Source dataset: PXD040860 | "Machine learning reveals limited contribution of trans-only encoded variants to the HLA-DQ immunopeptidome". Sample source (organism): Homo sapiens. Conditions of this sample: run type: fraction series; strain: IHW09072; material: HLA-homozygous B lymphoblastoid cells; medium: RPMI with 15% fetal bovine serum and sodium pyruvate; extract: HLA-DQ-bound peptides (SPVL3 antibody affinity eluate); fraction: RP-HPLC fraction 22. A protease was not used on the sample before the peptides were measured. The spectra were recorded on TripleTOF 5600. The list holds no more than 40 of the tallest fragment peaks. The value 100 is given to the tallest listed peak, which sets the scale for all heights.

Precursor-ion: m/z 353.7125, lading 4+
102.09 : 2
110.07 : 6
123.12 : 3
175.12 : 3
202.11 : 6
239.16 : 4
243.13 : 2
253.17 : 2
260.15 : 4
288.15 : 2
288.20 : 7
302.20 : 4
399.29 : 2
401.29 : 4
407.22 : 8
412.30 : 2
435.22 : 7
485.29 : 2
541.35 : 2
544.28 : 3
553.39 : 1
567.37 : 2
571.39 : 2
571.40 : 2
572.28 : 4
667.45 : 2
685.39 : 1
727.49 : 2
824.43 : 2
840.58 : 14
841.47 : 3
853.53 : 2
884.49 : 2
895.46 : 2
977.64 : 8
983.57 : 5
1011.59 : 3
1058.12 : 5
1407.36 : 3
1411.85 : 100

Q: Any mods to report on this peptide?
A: None.

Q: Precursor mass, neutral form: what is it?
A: From (m/z − 1.00728) × 4 we get 1410.821 Da.

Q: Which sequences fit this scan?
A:
1. RMFHIRAVILR - 0.99

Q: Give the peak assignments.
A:
- immonium H, 110.07
- y1, 175.12
- a2, 260.15
- b2, 288.15
- y2, 288.20
- y3, 401.29
- a3, 407.22
- b3, 435.22
- a4, 544.28
- y5, 571.39
- b4, 572.28
- y6, 727.49
- b6-NH3, 824.43
- y7, 840.58
- b6, 841.47
- b7-NH3, 895.46
- y8, 977.64
- p, 1411.85

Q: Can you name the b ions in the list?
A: b2, b3, b4 and b6.

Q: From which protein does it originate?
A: HLA class II histocompatibility antigen, DP alpha 1 chain (HLA-DPA1, P20036), residues 6 to 16.

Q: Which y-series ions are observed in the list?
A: y1, y2, y3, y5, y6, y7 and y8.